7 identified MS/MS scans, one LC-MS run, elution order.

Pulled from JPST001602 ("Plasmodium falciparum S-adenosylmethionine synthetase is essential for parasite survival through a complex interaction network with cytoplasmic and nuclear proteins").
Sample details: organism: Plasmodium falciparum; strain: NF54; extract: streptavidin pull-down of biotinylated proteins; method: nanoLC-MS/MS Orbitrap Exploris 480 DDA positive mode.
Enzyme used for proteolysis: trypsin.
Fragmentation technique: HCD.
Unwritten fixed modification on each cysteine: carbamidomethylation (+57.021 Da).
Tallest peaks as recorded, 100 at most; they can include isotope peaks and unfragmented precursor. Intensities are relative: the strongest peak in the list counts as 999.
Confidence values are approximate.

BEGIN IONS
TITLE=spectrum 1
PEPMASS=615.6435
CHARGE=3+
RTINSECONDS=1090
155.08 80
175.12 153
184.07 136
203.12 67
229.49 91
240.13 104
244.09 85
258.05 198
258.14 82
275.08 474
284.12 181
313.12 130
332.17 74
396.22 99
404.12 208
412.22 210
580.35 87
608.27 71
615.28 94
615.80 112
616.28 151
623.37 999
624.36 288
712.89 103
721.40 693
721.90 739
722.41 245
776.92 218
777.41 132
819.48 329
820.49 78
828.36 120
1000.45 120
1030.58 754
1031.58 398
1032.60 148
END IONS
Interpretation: NCEPGEKPNPVPTHLR (90%)
PTMs: only the fixed ones; Calculated mass: 1843.8999 Da; Matched intensity: 76%
Ion assignments: 623.37 y5 | 1030.58 y9 | 721.90 y13 2+ M+1 | 721.40 y13 2+ | 275.08 b2 | 1031.58 y9 M+1 | 819.48 y7 | 722.41 y13 2+ M+2 | 776.92 y14-H2O 2+ | 412.22 internal PGEK | 404.12 b3 | 258.05 b2-NH3 | 284.12 internal EPG | 175.12 y1 | 777.41 y14-H2O 2+ M+1 | 240.13 internal EK-H2O | 712.89 y13-NH3 2+ | 258.14 internal EK | 155.08 internal PG

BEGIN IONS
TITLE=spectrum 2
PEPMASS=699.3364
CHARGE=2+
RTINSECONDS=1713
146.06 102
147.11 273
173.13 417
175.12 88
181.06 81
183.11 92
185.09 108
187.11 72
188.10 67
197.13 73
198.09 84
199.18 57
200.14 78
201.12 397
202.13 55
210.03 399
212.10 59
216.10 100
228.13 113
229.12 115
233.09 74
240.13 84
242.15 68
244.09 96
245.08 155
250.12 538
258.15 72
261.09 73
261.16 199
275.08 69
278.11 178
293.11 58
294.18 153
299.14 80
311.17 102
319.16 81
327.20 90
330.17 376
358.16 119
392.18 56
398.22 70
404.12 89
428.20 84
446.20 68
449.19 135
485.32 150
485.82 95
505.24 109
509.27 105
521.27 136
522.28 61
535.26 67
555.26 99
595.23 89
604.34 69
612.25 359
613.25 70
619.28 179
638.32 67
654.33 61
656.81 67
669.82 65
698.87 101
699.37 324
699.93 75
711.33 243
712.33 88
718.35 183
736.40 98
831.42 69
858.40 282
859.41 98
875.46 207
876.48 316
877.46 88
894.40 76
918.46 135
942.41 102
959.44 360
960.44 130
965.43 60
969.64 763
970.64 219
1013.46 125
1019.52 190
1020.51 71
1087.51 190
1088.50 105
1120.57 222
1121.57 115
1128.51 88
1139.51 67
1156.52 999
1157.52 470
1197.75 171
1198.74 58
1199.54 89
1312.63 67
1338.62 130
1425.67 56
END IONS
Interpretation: NYTTSIVNWGDK (90%)
PTMs: none; Calculated mass: 1396.6623 Da; Matched intensity: 16%
Ion assignments: 250.12 a2 | 147.11 y1 | 1120.57 y10 | 1019.52 y9 | 718.35 y6 | 619.28 y5 | 278.11 b2 | 918.46 y8 | 1121.57 y10 M+1 | 505.24 y4 | 319.16 y3 | 261.09 b2-NH3 | 831.42 y7

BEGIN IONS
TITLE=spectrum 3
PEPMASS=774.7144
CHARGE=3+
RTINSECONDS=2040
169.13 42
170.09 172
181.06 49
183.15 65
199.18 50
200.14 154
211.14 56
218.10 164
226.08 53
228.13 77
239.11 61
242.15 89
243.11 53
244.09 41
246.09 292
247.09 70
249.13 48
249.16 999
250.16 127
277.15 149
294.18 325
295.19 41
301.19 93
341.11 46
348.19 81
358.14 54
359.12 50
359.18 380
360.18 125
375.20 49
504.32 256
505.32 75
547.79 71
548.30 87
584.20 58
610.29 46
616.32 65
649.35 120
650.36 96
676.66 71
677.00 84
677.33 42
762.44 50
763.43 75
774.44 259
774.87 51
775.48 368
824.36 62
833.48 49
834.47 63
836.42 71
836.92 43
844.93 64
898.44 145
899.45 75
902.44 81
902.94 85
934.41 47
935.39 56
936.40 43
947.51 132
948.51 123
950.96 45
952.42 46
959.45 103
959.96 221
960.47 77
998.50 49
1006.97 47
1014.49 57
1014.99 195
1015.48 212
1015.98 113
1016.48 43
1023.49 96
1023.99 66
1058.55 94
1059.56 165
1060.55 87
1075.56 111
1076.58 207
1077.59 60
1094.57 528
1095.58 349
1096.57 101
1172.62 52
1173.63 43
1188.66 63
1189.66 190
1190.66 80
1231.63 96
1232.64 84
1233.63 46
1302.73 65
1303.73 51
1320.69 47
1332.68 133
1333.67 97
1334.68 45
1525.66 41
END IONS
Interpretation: YIQNDQDITHPVSCFPIFK (99%)
PTMs: only the fixed ones; Calculated mass: 2321.1151 Da; Matched intensity: 53%
Ion assignments: 249.16 a2 | 1094.57 y9 | 1095.58 y9 M+1 | 294.18 y2 | 504.32 y4 | 959.96 y16 2+ M+1 | 1015.48 b17 2+ M+1 | 1076.58 y9-H2O | 1014.99 b17 2+ | 277.15 b2 | 898.44 y7 | 1332.68 y11 | 250.16 a2 M+1 | 1015.98 b17 2+ M+2 | 959.45 y16 2+ | 1096.57 y9 M+2 | 1023.49 y17 2+ | 1231.63 y10 | 242.15 internal IQ | 902.94 y15 2+ M+1 | 1232.64 y10 M+1 | 902.44 y15 2+ | 960.47 y16 2+ M+2 | 505.32 y4 M+1 | 899.45 y7 M+1 | 547.79 y9 2+ | 836.42 y14-NH3 2+ | 1023.99 y17 2+ M+1 | 616.32 y10 2+ | 183.15 internal PI-CO | 844.93 y14 2+ | 239.11 internal TH | 1077.59 y9-H2O M+1 | 1014.49 y17-H2O 2+ | 211.14 internal PI | 358.14 internal QND | 243.11 internal QN | 359.12 internal DQD | 950.96 y16-NH3 2+ | 836.92 y14-NH3 2+ M+1 | 1016.48 b17 2+ M+3 | 244.09 internal DQ | 295.19 y2 M+1

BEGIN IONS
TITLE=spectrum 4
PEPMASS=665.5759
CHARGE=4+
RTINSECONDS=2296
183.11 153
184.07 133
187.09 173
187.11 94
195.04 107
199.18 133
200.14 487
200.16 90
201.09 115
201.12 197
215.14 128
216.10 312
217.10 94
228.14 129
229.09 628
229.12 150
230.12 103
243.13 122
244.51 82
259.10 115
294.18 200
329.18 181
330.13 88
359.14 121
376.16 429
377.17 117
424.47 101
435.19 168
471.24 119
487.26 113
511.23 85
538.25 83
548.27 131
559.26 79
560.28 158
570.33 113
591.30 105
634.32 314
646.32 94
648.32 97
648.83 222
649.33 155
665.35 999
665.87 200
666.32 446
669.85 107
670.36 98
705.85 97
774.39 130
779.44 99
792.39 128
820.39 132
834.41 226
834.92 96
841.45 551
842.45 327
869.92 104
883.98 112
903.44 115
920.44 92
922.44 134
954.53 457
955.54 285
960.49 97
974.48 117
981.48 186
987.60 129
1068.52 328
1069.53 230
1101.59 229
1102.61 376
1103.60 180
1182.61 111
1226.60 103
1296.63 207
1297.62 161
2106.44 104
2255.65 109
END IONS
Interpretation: KAEASFWTAEEIDLSSDLKDFEK (98%)
PTMs: none; Calculated mass: 2658.2701 Da; Matched intensity: 27%
Ion assignments: 200.14 b2 | 1068.52 y9 | 634.32 b6 | 1069.53 y9 M+1 | 834.41 y14 2+ | 648.83 y11 2+ | 1296.63 y11 | 981.48 y8 | 329.18 b3 | 435.19 internal EASF | 649.33 y11 2+ M+1 | 183.11 b2-NH3 | 820.39 b7 | 471.24 internal EIDL | 974.48 b9-H2O | 903.44 b8-H2O | 591.30 y10 2+ | 869.92 y15 2+ | 779.44 y6 | 920.44 y16 2+ | 330.13 internal AEE | 538.25 y4
Looks chimeric with: NNFLGDVYIFK (2+), giving 229.09 b2 | 294.18 y2 | 376.16 b3 | 570.33 y4 | 841.45 y7 | 954.53 y8 | 1101.59 y9

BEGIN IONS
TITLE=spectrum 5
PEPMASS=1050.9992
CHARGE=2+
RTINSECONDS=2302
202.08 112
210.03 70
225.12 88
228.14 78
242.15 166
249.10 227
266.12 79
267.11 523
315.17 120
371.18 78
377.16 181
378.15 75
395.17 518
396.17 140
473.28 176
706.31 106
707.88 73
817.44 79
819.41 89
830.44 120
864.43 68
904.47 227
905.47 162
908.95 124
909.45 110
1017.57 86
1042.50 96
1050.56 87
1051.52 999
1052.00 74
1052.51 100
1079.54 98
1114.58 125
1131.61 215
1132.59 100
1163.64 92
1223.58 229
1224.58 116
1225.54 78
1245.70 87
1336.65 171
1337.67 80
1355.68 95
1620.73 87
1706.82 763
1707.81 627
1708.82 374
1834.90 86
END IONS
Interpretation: EHQPCIIFMDEIDAIGGR (90%)
PTMs: only the fixed ones; Calculated mass: 2099.9768 Da; Matched intensity: 58%
Ion assignments: 1706.82 y15 | 1707.81 y15 M+1 | 267.11 b2 | 395.17 b3 | 1708.82 y15 M+2 | 1223.58 y11 | 249.10 b2-H2O | 377.16 b3-H2O | 473.28 y5 | 1336.65 y12 | 242.15 internal AIG | 396.17 b3 M+1 | 908.95 y16-H2O 2+ | 830.44 y8 | 1224.58 y11 M+1 | 909.45 y16-H2O 2+ M+1 | 1042.50 prec-NH3 2+ | 1834.90 y16 | 266.12 internal HQ | 228.14 internal IGG | 371.18 internal PCI

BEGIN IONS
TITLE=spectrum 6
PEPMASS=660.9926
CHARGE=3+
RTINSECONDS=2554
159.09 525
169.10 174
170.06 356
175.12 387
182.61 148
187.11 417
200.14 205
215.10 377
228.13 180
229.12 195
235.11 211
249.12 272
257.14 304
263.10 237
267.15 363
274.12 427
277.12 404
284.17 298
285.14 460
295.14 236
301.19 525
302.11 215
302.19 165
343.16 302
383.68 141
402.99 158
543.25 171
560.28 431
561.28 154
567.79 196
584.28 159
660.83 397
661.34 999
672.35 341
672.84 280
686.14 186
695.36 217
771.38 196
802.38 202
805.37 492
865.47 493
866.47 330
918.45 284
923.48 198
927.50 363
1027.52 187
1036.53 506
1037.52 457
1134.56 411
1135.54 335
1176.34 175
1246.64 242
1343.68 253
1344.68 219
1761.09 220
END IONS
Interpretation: VDFEFPTNILNFEMHK (90%)
PTMs: none; Calculated mass: 1979.9451 Da; Matched intensity: 20%
Ion assignments: 805.37 y6 | 187.11 a2 | 215.10 b2 | 267.15 y2-NH3 | 672.35 y11 2+ | 284.17 y2 | 918.45 y7 | 1343.68 y11 | 1246.64 y10 | 1344.68 y11 M+1

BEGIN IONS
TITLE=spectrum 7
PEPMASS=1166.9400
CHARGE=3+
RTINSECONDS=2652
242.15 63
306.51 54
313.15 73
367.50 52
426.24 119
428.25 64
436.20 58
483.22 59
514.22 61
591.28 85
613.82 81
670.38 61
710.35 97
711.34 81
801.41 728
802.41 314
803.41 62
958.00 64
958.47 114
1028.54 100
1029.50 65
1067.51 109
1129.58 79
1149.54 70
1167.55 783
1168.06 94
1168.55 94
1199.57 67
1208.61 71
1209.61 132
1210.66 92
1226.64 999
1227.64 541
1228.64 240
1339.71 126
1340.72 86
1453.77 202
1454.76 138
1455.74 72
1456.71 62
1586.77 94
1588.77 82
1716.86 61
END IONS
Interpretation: QIGNSQVEDIDKYLIESINLPTNLPLNDSQK (90%)
PTMs: none; Calculated mass: 3497.7890 Da; Matched intensity: 73%
Ion assignments: 1226.64 y11 | 801.41 y7 | 1227.64 y11 M+1 | 802.41 y7 M+1 | 1228.64 y11 M+2 | 1453.77 y13 | 1454.76 y13 M+1 | 1209.61 y11-NH3 | 1339.71 y12 | 426.24 internal NLPT | 958.47 b17-NH3 2+ | 1067.51 b10-NH3 | 1028.54 y9 | 710.35 b7-NH3 | 1586.77 b14-NH3 | 1340.72 y12 M+1 | 591.28 y5 | 613.82 y11 2+ | 1129.58 y10 | 1208.61 y11-H2O | 1199.57 b11 | 428.25 internal SINL | 958.00 b17-H2O 2+ | 242.15 b2 | 803.41 y7 M+2 | 670.38 y12 2+ | 1716.86 b15 | 483.22 b5-NH3